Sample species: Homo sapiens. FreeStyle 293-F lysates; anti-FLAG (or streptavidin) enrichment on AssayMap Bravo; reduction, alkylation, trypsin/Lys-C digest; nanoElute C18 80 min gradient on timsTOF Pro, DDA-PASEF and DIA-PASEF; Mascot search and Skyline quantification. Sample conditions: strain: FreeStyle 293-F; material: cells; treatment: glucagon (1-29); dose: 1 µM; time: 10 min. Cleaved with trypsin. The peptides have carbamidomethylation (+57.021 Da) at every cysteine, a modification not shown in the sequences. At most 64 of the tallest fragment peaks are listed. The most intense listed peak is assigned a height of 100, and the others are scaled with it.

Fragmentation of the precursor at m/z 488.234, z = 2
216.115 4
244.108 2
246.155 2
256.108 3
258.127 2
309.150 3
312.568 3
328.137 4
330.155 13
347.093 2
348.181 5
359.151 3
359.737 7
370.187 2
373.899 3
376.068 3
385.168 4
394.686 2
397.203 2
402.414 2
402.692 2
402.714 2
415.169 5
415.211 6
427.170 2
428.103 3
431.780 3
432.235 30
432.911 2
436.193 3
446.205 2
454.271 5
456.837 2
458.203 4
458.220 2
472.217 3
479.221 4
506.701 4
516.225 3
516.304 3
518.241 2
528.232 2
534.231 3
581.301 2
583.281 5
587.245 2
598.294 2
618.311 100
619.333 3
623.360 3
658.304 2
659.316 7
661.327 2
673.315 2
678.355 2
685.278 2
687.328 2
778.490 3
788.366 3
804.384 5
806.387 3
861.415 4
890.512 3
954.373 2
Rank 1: GGGWWWAR
Reliability: high
Modified residues: none; Theoretical neutral mass: 974.4511 Da; Share of listed intensity explained: 47%; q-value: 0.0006; From protein: Transmembrane protein 160 (TMEM160, Q9NX00); Observed mass: 974.453 Da; Residues the ladder does not order: A7-R8
Ion assignments: {"y(2)": 246.155, "y(3)": 432.235, "y(4)": 618.311, "y(5)": 804.384, "y(6)": 861.415, "y(3)-NH3": 415.211, "prec-H2O²⁺": 479.221, "GW internal": 244.108}